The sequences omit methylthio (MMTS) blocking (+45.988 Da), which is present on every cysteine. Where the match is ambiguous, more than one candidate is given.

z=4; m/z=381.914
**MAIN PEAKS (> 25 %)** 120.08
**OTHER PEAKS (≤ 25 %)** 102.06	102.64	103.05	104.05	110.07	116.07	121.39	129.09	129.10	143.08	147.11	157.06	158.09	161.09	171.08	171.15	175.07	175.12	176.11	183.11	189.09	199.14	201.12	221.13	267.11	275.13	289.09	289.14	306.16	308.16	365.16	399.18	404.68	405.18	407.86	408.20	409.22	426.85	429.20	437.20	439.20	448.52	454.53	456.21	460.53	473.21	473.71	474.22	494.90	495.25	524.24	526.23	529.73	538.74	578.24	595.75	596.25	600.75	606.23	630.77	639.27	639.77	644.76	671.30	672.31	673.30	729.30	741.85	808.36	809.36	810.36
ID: FTSDEHHFSMMR (prob. 0.99)
Bonds covered: 7 of 11 | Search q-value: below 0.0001 | Source protein: CDP-diacylglycerol--serine O-phosphatidyltransferase (CHO1, P08456) | Neutral mass: 1523.627 Da | Stretches of unproven order: F1-E5
Fragment assignments: y1 at 175.12, y2 at 306.16, y3 at 437.20, y4 at 524.24, y5 at 671.30, y6 at 808.36, y6^2 at 404.68, y7^2 at 473.21, y1-NH3 at 158.09, y2-NH3 at 289.14, a2 at 221.13, a3 at 308.16, int(TS-CO) at 161.09, int(TS-H2O) at 171.08, int(TS) at 189.09, int(EH) at 267.11, int(HH) at 275.13, imm(E) at 102.06, imm(M) at 104.05, imm(H) at 110.07, imm(F) at 120.08

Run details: Source species: Saccharomyces cerevisiae. Sample conditions: material: mitochondria; method: Orbitrap Exploris 480, DDA positive mode. Digest: trypsin.